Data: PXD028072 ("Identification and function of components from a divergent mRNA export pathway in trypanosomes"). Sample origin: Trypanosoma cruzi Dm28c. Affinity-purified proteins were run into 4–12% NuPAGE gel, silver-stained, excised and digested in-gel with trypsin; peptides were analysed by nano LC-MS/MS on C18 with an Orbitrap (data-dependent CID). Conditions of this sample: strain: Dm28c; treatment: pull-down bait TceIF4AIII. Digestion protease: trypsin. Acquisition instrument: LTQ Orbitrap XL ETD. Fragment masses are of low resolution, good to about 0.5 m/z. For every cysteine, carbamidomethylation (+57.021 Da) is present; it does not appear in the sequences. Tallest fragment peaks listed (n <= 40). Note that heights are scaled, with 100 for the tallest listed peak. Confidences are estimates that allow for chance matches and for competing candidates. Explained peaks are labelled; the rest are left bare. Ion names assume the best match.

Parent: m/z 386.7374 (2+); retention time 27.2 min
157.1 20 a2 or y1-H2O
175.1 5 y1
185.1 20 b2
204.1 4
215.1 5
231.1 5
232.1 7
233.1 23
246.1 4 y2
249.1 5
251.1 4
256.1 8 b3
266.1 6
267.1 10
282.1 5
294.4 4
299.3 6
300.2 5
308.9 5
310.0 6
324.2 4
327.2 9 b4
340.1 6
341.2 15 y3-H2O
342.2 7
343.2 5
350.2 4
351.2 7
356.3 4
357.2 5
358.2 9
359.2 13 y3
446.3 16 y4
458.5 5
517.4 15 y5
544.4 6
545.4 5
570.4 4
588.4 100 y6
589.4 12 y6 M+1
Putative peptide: AIAASLAR
Estimated confidence: 99%
PTMs: none; Molecular formula: C33H61N11O10; Backbone bonds with an ion: 6 of 7; From protein: Delta-1-pyrroline-5-carboxylate synthase (TCDM_02659, V5B5L8); Protein positions: 603-610; Measured neutral mass: 771.460 Da; Stretches of unproven order: A1-I2